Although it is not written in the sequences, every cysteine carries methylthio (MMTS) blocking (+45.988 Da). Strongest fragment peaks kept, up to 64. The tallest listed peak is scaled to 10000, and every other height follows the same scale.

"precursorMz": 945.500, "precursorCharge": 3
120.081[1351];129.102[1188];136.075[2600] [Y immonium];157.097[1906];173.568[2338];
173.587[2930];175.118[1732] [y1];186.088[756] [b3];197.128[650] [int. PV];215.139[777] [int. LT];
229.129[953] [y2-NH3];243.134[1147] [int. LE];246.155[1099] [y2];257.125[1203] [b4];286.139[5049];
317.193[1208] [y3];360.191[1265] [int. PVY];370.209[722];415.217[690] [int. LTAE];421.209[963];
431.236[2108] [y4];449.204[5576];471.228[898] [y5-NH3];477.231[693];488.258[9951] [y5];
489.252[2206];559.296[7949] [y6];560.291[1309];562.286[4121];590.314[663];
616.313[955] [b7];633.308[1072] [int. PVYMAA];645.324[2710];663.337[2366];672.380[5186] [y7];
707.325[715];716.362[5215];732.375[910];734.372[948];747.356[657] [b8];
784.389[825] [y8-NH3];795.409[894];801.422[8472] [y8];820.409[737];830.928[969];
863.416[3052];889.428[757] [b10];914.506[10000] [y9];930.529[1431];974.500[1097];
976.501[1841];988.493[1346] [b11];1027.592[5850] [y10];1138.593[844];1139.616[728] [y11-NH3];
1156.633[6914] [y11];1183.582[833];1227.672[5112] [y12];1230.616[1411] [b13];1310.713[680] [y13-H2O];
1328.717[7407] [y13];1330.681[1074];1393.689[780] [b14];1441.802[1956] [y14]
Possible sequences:
1) GAGAPVYMAAVLEYLTAEILELAGNAAR | very strong, 99%
Formula: C127H204N32O39S; Explained intensity: 63%; Backbone bonds with an ion: 21 of 27; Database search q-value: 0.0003; Precursor neutral mass: 2833.478 Da; Residues whose order the peaks leave open: G1-G3, P5-Y7, L12-E13

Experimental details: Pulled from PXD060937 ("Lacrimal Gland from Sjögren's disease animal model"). Organism: Mus musculus. Sample details: material: lacrimal gland; strain: NOR/LtJ (NOD-derived); health: Sjögren's disease model (dry eye); time: 38 weeks of age; extract: urea lysate, S-Trap tryptic digest. The protease used was trypsin. Instrument used: Orbitrap Fusion ETD. Fragmentation used: HCD.